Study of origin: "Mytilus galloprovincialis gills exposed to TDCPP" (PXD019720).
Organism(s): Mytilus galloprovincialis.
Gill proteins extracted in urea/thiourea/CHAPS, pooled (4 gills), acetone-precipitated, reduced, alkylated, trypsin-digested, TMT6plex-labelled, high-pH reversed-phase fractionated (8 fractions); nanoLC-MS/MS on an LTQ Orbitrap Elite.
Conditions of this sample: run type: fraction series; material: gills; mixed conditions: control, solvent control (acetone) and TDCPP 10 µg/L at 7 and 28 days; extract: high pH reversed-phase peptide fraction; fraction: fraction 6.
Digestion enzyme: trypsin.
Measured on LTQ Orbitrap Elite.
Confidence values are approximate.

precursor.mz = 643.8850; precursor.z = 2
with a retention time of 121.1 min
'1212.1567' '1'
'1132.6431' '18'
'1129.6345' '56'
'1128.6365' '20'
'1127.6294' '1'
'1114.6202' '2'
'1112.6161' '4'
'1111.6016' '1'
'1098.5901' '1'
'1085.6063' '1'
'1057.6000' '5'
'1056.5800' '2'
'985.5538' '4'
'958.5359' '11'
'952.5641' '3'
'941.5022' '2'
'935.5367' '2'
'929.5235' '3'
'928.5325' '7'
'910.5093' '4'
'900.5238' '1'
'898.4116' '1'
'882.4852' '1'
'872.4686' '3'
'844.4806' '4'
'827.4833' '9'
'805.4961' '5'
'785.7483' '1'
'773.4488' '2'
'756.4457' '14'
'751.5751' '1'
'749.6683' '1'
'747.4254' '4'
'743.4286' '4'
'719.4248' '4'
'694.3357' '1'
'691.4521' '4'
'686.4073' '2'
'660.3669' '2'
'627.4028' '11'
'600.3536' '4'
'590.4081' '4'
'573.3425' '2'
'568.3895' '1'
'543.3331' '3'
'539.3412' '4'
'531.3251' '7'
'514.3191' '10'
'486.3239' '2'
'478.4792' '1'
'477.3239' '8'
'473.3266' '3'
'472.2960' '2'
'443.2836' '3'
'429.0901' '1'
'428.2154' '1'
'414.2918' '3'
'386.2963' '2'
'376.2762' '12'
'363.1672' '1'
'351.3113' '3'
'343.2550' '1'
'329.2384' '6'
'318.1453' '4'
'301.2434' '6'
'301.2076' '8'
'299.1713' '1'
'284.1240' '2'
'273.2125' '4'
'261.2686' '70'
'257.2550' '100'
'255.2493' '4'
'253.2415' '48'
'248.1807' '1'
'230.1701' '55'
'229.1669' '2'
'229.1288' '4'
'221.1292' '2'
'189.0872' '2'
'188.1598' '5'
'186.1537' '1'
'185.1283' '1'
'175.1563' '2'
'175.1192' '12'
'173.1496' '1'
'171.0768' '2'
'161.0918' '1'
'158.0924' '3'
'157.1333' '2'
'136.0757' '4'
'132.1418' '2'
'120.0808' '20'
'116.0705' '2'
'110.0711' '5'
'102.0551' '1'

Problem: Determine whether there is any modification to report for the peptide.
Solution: Yes. To be listed: a TMT 6/10/11-plex tag on the N-terminus.

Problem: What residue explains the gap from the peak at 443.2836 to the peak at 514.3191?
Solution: The gap equals 71.0355 and corresponds to alanine (A), which has a residue mass of 71.0371.

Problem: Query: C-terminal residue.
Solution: Arginine [R].

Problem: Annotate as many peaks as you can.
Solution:
  175.1192 y1
  531.3251 y5
  660.3669 y6
  773.4488 y7
  958.5359 y9
  329.2384 b1
  443.2836 b2
  514.3191 b3
  627.4028 b4
  756.4457 b5
  827.4833 b6
  928.5325 b7
  158.0924 y1-NH3
  229.1288 y2-NH3
  941.5022 y9-NH3
  301.2434 a1
  486.3239 a3
  102.0551 imm. E
  230.1701 whole tag

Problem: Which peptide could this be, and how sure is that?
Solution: [+229.1629]-VNALEATLAR
ID confidence: 99%
Alternatives: none

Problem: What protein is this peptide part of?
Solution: Rootletin (MGAL_10B030738, A0A8B6DTX0), residues 1451 to 1460.

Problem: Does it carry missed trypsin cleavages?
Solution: There are none.